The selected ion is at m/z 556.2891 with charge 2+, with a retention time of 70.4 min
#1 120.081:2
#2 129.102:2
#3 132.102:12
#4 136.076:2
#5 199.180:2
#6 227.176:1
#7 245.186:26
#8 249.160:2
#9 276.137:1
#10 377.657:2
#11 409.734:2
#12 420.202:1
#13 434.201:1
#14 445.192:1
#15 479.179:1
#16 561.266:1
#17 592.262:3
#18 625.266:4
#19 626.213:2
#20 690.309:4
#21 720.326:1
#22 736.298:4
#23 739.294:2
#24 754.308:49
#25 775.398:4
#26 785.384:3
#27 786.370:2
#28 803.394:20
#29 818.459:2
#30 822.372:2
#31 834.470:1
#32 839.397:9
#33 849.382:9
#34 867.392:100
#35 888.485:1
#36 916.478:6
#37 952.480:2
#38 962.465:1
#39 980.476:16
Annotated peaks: 132.102 = y1; 245.186 = y2; 276.137 = b2; 625.266 = b5; 754.308 = b6; 377.657 = b6++; 867.392 = b7; 434.201 = b7++; 980.476 = b8; 227.176 = y2-H2O; 561.266 = b5-CH4SO; 690.309 = b6-CH4SO; 736.298 = b6-H2O; 803.394 = b7-CH4SO; 849.382 = b7-H2O; 916.478 = b8-CH4SO; 962.465 = b8-H2O; 839.397 = a7; 952.480 = a8; 445.192 = int SDEI; 479.179 = int FSDE; 120.081 = imm(F)
Assignment: KM[Oxidation]FSDEILL
ID confidence: 99%
Molecular formula: C50H82N10O16S | Mass error: +0.5 ppm | Intensity explained: 89% | Bonds covered: 5 of 8 | Protein: Protein O-glucosyltransferase 3 (POGLUT3, Q7Z4H8) | Location: 215-223 | Organism: Homo sapiens

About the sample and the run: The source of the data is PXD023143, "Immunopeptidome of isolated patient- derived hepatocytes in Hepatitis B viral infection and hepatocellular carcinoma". Organism of origin: Homo sapiens. Recorded for this sample: extract: HLA-I bound peptides (immunoprecipitation). Note that the peptides were measured with no protease digestion. The measurements used Orbitrap Fusion Lumos as the mass spectrometer and HCD for fragmentation.